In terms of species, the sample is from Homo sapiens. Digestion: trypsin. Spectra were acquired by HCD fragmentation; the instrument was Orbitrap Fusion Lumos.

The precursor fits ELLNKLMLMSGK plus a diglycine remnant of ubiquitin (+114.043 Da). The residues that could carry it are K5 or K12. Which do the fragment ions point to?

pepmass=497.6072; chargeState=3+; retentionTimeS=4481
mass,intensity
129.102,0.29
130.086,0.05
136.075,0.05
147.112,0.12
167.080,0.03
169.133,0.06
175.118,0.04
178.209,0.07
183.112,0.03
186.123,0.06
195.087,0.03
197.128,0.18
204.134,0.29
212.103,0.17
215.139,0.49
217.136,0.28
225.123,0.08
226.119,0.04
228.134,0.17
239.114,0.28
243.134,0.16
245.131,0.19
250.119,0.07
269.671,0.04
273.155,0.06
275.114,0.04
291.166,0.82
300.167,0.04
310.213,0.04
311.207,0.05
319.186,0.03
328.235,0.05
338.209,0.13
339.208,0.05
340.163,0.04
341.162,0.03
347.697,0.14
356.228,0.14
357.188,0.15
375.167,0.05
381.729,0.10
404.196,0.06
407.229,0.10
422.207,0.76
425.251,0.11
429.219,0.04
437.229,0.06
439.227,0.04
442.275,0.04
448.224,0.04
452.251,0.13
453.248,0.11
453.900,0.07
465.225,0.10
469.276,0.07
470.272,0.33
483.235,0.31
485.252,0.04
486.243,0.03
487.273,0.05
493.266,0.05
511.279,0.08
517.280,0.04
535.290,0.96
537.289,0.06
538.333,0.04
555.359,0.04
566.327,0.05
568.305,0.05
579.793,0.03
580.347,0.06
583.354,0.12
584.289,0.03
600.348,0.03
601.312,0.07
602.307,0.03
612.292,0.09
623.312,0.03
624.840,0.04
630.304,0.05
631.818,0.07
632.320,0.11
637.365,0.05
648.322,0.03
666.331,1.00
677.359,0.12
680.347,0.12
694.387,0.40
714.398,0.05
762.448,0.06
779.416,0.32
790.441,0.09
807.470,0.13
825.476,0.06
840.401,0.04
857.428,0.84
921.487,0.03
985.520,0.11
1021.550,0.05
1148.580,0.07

The modification is placed on K5, which gives ELLNK[+114.0429]LMLMSGK. It is K5, and not K12, that fits y4 at 422.207, y6 at 666.331 and y7 at 779.416.

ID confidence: almost certain
Peaks accounted for:
y1 147.112
y2 204.134
y3 291.166
y4 422.207
y5 535.290
y6 666.331
y7 779.416
y8 1021.550
y8++ 511.279
y9++ 568.305
y10++ 624.840
b2 243.134
b6 825.476
y1-H2O 129.102
y1-NH3 130.086
y2-H2O 186.123
y3-H2O 273.155
y4-H2O 404.196
y5-H2O 517.280
y6-H2O 648.322
b2-H2O 225.123
b3-H2O 338.209
b4-H2O 452.251
b5-H2O 694.387
b5-H2O++ 347.697
b6-H2O 807.470
a2 215.139
int. LM-CO 217.136
int. LN 228.134
int. LM 245.131
int. K[+114.0429]L-CO 328.235
int. K[+114.0429]L 356.228
int. NK[+114.0429] 357.188
int. LNK[+114.0429] 470.272
int. K[+114.0429]LM 487.273
int. LLNK[+114.0429] 583.354
int. NK[+114.0429]LM 601.312